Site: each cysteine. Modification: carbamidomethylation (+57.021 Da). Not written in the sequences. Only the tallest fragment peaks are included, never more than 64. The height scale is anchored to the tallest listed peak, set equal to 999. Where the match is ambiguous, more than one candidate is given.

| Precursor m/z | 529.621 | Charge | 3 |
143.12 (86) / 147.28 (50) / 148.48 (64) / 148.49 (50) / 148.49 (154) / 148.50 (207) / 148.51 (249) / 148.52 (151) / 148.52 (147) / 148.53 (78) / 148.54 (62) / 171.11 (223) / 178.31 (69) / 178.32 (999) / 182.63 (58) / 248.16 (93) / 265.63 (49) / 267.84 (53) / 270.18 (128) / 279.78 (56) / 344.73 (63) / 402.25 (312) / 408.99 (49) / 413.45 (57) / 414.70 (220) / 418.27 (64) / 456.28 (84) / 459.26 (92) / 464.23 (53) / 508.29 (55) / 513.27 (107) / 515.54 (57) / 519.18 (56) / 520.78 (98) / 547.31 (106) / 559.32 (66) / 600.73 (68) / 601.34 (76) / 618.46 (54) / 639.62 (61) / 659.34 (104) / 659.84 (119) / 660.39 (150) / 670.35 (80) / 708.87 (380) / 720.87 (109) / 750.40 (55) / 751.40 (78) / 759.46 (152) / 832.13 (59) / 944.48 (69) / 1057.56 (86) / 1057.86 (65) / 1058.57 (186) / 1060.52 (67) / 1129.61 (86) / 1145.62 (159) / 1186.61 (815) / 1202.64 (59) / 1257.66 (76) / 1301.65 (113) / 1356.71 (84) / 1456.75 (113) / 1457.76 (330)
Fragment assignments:
| m/z | ion |
|---|---|
| 248.16 | y2 |
| 418.27 | y4 |
| 547.31 | y5 |
| 660.39 | y6 |
| 759.46 | y7 |
| 1145.62 | y11 |
| 1202.64 | y12 |
| 659.34 | y13++ |
| 708.87 | y14++ |
| 402.25 | z4 |
| 1058.57 | z10 |
| 1129.61 | z11 |
| 1301.65 | z13 |
| 750.40 | z15++ |
| 171.11 | b2 |
| 270.18 | b3 |
| 513.27 | b6 |
| 459.26 | c5 |
| 944.48 | c10 |
| 1057.56 | c11 |
| 1186.61 | c12 |
| 1257.66 | c13 |
| 1356.71 | c14 |
| 1457.76 | c15 |
| 1456.75 | c15-H |
| 143.12 | a2 |
| 508.29 | precursor-CH4SO+++ |
| 659.84 | y13++ isotope |
Possible identities:
1) AVVDGAPAM[+15.9949]VLEAVTK (almost certain)
Modifications: oxidation on M9
Elemental formula: C69H119N17O23S
Calculated monoisotopic mass: 1585.8385 Da
Share of listed intensity explained: 52%
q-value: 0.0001
Order taken from the database: P7-M9

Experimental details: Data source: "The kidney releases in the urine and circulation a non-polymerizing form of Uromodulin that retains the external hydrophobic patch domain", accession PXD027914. Experimental condition: organism: Homo sapiens; method: Orbitrap Fusion Lumos, trypsin digest, EThcD. Enzyme: trypsin. Dissociation method: EThcD.